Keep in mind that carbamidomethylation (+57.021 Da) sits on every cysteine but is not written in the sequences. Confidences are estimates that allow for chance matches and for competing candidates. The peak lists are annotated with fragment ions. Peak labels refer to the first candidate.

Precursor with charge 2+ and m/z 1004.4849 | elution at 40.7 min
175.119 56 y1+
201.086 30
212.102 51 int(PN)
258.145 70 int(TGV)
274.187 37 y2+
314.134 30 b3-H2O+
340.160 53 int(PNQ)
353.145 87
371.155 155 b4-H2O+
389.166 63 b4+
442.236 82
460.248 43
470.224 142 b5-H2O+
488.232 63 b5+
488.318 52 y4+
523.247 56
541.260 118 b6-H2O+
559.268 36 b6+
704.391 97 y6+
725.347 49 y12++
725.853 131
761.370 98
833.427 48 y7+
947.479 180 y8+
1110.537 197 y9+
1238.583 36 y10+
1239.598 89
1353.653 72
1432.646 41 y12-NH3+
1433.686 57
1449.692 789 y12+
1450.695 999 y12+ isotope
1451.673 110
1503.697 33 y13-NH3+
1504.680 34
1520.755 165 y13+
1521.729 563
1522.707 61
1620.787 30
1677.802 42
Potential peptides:
1. ETTGVAPNQYNESETLVR, probability 0.99
Mods: none
Chemical formula: C84H134N24O33
Monoisotopic mass: 2006.9545 Da
Precursor error: +0.4 ppm
Share of listed intensity explained: 69%
Backbone bonds with an ion: 11 of 17
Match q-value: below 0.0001
Protein: Vacuolar protein sorting-associated protein 26 (SMACR_04275, A0A8S9A579)
Residues: 211-228
Protein's organism: Sordaria macrospora
Neutral mass: 2006.955 Da
Order not fixed by the main ion series: E1-G4, P7-N8, S13-E14, T15-L16

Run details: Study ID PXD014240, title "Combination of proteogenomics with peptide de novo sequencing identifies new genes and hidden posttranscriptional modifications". Species of origin: Sordaria macrospora. Sample details: strain: R19027 (wild type); genotype: wild type; genome: PRJNA391581; material: mycelium; time: 7 days; medium: BMM liquid medium; method: trypsin digestion, pH 8. Proteins were subjected to digestion with trypsin.